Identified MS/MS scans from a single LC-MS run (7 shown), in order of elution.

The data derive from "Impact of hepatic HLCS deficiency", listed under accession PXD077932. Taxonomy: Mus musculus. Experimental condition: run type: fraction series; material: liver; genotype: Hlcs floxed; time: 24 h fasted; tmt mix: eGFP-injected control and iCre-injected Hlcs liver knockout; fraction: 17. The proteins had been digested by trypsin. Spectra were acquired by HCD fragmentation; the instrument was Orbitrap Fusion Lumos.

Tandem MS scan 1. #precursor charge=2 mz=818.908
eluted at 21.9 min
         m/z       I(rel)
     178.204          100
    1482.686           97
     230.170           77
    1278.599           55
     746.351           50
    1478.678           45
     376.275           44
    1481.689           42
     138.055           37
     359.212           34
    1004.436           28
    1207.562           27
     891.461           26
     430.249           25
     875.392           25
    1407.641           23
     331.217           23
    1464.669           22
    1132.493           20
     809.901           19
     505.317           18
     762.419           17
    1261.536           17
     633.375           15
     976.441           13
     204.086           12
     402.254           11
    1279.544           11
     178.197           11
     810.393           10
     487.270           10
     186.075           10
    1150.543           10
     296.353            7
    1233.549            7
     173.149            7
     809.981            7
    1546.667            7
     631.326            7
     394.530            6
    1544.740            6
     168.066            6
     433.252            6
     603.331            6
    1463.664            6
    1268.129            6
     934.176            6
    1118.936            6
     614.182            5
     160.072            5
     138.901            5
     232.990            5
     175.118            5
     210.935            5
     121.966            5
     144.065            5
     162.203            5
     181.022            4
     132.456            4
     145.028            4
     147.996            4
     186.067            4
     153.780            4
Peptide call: [TMT6plex]-EAGGSDEEQEK[TMT6plex] (very strong, 99%)
Elemental formula: C61[13C]8H111N15[15N]2O28 | Matched intensity: 52%
Matched peaks: whole tag = 230.17 | y10 = 1278.60 | b6 = 746.35 | y1 = 376.28 | b1 = 359.21 | b8 = 1004.44 | y9 = 1207.56 | y5 = 891.46 | b2 = 430.25 | b7 = 875.39 | a1 = 331.22 | b9 = 1132.49 | precursor-H2O 2+ = 809.90 | y2 = 505.32 | y4 = 762.42 | b10 = 1261.54 | y3 = 633.38 | a8 = 976.44 | a2 = 402.25 | precursor-NH3 2+ = 810.39 | b3 = 487.27 | y8 = 1150.54 | a10 = 1233.55 | b5 = 631.33 | a5 = 603.33

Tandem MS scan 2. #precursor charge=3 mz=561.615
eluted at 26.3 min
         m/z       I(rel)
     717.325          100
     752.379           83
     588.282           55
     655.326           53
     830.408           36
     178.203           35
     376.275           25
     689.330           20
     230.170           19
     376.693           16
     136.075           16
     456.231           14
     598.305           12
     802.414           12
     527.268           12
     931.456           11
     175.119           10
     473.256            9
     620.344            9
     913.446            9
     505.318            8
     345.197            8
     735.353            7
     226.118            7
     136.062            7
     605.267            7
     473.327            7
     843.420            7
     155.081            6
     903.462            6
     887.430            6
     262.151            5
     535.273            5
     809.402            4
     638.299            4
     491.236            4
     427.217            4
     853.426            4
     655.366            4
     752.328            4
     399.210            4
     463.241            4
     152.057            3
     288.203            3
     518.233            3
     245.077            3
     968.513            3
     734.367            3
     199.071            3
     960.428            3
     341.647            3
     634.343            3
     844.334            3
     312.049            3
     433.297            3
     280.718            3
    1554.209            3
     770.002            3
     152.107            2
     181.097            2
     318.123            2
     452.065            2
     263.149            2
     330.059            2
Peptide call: [TMT6plex]-DQDELTPGAAGHSR (very strong, 99%)
Elemental formula: C66[13C]4H112N21[15N]O26 | Matched intensity: 73%
Matched peaks: b4 = 717.33 | y8 = 752.38 | b3 = 588.28 | y7 = 655.33 | b5 = 830.41 | a4 = 689.33 | whole tag = 230.17 | y8 2+ = 376.69 | y4 = 456.23 | y6 = 598.31 | a5 = 802.41 | y5 = 527.27 | b6 = 931.46 | y1 = 175.12 | b2 = 473.26 | b6-H2O = 913.45 | b1 = 345.20 | y8-NH3 = 735.35 | int(PGA) = 226.12 | int(PG) = 155.08 | a6 = 903.46 | y2 = 262.15 | y7-NH3 = 638.30 | int(PGAAGH) = 491.24 | y9 2+ = 427.22 | y9 = 853.43 | y3 = 399.21 | int(DE) = 245.08 | y8-H2O = 734.37

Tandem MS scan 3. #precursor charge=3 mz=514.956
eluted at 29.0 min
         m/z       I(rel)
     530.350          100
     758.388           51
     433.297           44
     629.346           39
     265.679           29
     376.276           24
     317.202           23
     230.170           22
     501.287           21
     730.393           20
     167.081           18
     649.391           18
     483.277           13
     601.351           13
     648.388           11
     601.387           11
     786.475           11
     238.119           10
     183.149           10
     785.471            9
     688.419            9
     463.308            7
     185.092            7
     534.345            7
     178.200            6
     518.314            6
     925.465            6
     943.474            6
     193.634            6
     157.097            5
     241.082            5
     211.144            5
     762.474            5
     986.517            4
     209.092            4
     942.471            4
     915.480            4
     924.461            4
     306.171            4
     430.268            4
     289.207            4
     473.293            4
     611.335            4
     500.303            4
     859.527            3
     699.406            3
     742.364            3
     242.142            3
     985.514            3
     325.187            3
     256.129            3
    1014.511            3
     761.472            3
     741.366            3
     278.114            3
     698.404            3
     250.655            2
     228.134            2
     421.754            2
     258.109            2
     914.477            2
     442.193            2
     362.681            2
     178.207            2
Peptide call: [TMT6plex]-SPSQEPSAPGK[TMT6plex] (very strong, 99%)
Elemental formula: C61[13C]8H113N15[15N]2O22 | Matched intensity: 74%
Matched peaks: y3 = 530.35 | b5 = 758.39 | y2 = 433.30 | b4 = 629.35 | y3 2+ = 265.68 | y1 = 376.28 | b1 = 317.20 | whole tag = 230.17 | b3 = 501.29 | a5 = 730.39 | int(PS-H2O) = 167.08 | b3-H2O = 483.28 | a4 = 601.35 | y4 = 601.39 | int(PSA-H2O) = 238.12 | y6 = 785.47 | y5 = 688.42 | int(PS) = 185.09 | int(PS-CO) = 157.10 | b7 = 942.47 | b7-H2O = 924.46 | a1 = 289.21 | a3 = 473.29 | b4-H2O = 611.34 | int(PSA) = 256.13 | b5-NH3 = 741.37 | int(QE) = 258.11 | a7 = 914.48 | int(PSQE) = 442.19

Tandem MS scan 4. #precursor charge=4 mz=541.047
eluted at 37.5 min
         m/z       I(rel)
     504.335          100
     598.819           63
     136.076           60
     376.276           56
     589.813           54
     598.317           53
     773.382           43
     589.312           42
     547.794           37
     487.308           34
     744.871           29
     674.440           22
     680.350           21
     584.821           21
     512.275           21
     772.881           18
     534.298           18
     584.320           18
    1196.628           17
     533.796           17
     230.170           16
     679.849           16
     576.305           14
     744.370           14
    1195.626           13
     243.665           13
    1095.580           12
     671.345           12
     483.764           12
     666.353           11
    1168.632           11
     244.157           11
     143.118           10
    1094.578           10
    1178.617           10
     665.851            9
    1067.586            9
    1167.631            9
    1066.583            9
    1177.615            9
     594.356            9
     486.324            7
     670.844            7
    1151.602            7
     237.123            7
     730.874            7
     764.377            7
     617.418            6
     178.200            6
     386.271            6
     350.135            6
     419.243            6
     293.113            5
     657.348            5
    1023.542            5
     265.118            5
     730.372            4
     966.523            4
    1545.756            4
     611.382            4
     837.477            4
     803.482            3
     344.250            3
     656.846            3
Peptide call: [TMT6plex]-RPQPEEGATYEGIQK[TMT6plex] (very strong, 99%)
Elemental formula: C89[13C]8H155N23[15N]2O30 | Matched intensity: 78%
Matched peaks: y2 = 504.34 | b9 2+ isotope = 598.82 | immonium Y = 136.08 | y1 = 376.28 | b9-H2O 2+ isotope = 589.81 | b9 2+ = 598.32 | b9-H2O 2+ = 589.31 | b8 2+ = 547.79 | y2-NH3 = 487.31 | y4 = 674.44 | b10 2+ isotope = 680.35 | b7 2+ = 512.28 | b12 2+ = 772.88 | y7 2+ = 534.30 | b9 isotope = 1196.63 | whole tag = 230.17 | b10 2+ = 679.85 | b11 2+ = 744.37 | b9 = 1195.63 | b8 isotope = 1095.58 | b6 2+ = 483.76 | a9 isotope = 1168.63 | y2-NH3 2+ = 244.16 | b8 = 1094.58 | b9-H2O isotope = 1178.62 | y7 = 1067.59 | a9 = 1167.63 | a8 = 1066.58 | b9-H2O = 1177.62 | b3-NH3 = 594.36 | y2-H2O = 486.32 | b10-H2O 2+ = 670.84 | int(TY-CO) = 237.12 | y3 = 617.42 | b1 = 386.27 | int(YEG) = 350.14 | b5 2+ = 419.24 | int(YE) = 293.11 | b7 = 1023.54 | int(TY) = 265.12 | b6 = 966.52 | b3 = 611.38 | b5 = 837.48 | y5 = 803.48

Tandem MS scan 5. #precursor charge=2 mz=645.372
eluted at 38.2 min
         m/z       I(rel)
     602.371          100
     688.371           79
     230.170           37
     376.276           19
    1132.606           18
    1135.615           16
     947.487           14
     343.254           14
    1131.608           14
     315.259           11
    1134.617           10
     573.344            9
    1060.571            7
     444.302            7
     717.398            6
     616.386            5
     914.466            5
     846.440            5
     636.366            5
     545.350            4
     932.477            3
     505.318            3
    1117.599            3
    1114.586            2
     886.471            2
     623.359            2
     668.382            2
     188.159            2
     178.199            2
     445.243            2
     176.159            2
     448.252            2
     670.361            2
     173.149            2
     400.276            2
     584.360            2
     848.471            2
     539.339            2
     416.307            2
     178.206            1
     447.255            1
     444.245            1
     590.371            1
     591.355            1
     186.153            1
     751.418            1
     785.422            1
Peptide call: [TMT6plex]-LTEDPEK[TMT6plex] (very strong, 99%)
Elemental formula: C51[13C]8H98N10[15N]2O19 | Matched intensity: 75%
Matched peaks: y3 = 602.37 | b4 = 688.37 | whole tag = 230.17 | y1 = 376.28 | y6 = 947.49 | b1 = 343.25 | a1 = 315.26 | b3 = 573.34 | b2 = 444.30 | y4 = 717.40 | b6 = 914.47 | y5 = 846.44 | precursor-H2O 2+ = 636.37 | a3 = 545.35 | y2 = 505.32 | a6 = 886.47 | b4-H2O = 670.36 | y3-H2O = 584.36 | a2 = 416.31 | b5 = 785.42

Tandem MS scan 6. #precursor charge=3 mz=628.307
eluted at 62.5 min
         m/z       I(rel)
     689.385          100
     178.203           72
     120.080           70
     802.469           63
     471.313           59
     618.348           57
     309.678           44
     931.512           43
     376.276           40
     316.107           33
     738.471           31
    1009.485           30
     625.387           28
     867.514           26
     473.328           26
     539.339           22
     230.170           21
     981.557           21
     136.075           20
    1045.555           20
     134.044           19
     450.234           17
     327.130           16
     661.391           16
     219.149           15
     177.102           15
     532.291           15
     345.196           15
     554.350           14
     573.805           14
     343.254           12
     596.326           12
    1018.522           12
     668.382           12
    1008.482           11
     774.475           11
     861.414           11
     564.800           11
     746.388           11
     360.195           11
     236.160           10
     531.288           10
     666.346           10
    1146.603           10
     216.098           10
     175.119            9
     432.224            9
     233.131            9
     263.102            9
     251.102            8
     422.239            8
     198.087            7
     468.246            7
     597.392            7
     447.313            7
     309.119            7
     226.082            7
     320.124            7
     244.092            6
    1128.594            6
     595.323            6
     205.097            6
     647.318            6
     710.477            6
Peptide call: [TMT6plex]-LQM[Oxidation]AIENTQGFDGVD (very strong, 99%)
Elemental formula: C77[13C]4H128N19[15N]O29S | Matched intensity: 49%
Matched peaks: b4 = 689.39 | immonium F = 120.08 | b5 = 802.47 | b2 = 471.31 | b3 = 618.35 | b6 = 931.51 | b5-CH4SO = 738.47 | b4-CH4SO = 625.39 | b6-CH4SO = 867.51 | whole tag = 230.17 | b7-CH4SO = 981.56 | b7 = 1045.56 | y1 = 134.04 | a4 = 661.39 | b3-CH4SO = 554.35 | b1 = 343.25 | a5 = 774.48 | b8 = 1146.60 | int(GFD) = 320.12 | b8-H2O = 1128.59

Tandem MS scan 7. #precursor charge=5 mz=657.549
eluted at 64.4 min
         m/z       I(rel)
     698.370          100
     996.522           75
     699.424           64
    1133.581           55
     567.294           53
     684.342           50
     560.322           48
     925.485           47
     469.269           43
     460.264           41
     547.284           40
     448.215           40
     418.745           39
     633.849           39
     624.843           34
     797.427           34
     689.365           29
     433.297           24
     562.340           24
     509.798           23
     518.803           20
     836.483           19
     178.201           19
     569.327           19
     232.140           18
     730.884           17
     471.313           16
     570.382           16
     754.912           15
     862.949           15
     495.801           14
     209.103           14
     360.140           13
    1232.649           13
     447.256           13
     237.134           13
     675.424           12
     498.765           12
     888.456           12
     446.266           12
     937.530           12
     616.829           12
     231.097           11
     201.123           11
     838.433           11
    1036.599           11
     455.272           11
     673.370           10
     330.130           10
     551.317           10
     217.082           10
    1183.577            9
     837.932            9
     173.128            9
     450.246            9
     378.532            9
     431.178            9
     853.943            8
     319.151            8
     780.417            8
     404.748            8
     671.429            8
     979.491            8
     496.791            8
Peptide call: [TMT6plex]-LQVEHTVTEEITDVDLVHAQIHVSEGR (very strong, 99%)
Elemental formula: C139[13C]4H232N39[15N]O48 | Matched intensity: 88%
Matched peaks: b10 2+ = 698.37 | y9 = 996.52 | b4 = 699.42 | y10 = 1133.58 | y10 2+ = 567.29 | y6 = 684.34 | b8-H2O 2+ = 560.32 | y8 = 925.49 | b6 2+ = 469.27 | b6-H2O 2+ = 460.26 | y5 = 547.28 | y4 = 448.22 | b5 2+ = 418.75 | b9 2+ = 633.85 | b9-H2O 2+ = 624.84 | y7 = 797.43 | b10-H2O 2+ = 689.37 | b7-H2O 2+ = 509.80 | b7 2+ = 518.80 | b5 = 836.48 | b8 2+ = 569.33 | y2 = 232.14 | y13 2+ = 730.88 | b2 = 471.31 | b3 = 570.38 | b11 2+ = 754.91 | b13 2+ = 862.95 | int(HA) = 209.10 | int(TEE) = 360.14 | y11 = 1232.65 | int(VH) = 237.13 | y9 2+ = 498.77 | y16 2+ = 888.46 | b6 = 937.53 | y11 2+ = 616.83 | int(TE) = 231.10 | int(TV) = 201.12 | y15 2+ isotope = 838.43 | b7 = 1036.60 | y12 2+ = 673.37 | int(DVD) = 330.13 | int(TD) = 217.08 | y15 2+ = 837.93 | int(TV-CO) = 173.13 | int(HAQI) = 450.25 | y10 3+ = 378.53 | int(TDVD) = 431.18 | b13-H2O 2+ = 853.94 | y14 2+ = 780.42 | a4 = 671.43 | y9-NH3 = 979.49